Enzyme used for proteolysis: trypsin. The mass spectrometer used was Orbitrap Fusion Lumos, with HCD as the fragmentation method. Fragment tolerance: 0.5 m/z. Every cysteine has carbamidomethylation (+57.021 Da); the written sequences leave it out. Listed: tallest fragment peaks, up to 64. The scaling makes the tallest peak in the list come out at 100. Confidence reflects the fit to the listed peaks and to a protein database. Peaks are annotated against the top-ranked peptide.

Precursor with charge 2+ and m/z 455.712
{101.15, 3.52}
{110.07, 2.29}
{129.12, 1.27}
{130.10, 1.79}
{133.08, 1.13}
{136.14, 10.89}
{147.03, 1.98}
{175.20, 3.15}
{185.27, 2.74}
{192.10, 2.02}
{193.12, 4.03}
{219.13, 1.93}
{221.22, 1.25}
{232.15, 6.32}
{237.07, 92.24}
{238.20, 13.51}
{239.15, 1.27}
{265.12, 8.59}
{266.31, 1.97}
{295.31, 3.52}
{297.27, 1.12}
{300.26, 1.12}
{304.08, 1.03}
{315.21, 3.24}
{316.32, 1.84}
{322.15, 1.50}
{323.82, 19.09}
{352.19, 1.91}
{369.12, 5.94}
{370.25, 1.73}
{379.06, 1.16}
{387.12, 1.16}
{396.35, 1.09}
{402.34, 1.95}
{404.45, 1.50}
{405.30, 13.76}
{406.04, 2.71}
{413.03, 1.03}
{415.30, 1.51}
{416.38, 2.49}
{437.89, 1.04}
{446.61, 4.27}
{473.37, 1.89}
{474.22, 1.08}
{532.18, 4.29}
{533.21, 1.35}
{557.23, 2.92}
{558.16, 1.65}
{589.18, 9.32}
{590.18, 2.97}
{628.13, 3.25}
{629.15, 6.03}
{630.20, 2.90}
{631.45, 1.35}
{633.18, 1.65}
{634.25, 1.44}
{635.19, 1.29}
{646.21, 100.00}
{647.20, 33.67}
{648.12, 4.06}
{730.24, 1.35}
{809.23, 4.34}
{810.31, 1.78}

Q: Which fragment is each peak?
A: 175.20 [y_1], 232.15 [y_2], 369.12 [y_3], 532.18 [y_4], 589.18 [y_5], 295.31 [y_5++], 646.21 [y_6], 323.82 [y_6++], 809.23 [y_7], 405.30 [y_7++], 265.12 [b_2], 629.15 [y_6-NH3], 237.07 [a_2], 446.61 [parent-H2O++], 110.07 [immonium H], 136.14 [immonium Y], 370.25 [y_3 M+1], 533.21 [y_4 M+1], 590.18 [y_5 M+1], 630.20 [y_6-NH3 M+1], 647.20 [y_6 M+1], 810.31 [y_7 M+1]

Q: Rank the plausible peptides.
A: {"TYGGYHGR": "firm, 99%"}

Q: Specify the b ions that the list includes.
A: b2.

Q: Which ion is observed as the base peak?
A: What appears at m/z 646.21 is y_6, namely the last 6 residues (GGYHGR), charge 1+.

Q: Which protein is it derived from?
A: Hyaluronan and proteoglycan link protein 1 (HAPLN1, P10859), residues 104 to 111.